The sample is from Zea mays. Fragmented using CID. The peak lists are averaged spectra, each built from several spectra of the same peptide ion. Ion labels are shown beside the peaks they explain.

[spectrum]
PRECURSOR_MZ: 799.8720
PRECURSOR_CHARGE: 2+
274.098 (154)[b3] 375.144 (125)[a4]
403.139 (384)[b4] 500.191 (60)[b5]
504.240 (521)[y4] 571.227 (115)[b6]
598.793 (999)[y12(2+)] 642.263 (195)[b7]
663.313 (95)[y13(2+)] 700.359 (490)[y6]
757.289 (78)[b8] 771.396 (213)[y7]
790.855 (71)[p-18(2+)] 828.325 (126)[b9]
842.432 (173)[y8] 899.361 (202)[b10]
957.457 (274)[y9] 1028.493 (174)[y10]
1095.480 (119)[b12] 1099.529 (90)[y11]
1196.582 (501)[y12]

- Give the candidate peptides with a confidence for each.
  1. SDAEPAADAAPVPEMK 99%

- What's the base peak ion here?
  You are looking at y12(2+) at m/z 598.793, which corresponds to the last 12 residues (PAADAAPVPEMK), charge 2+.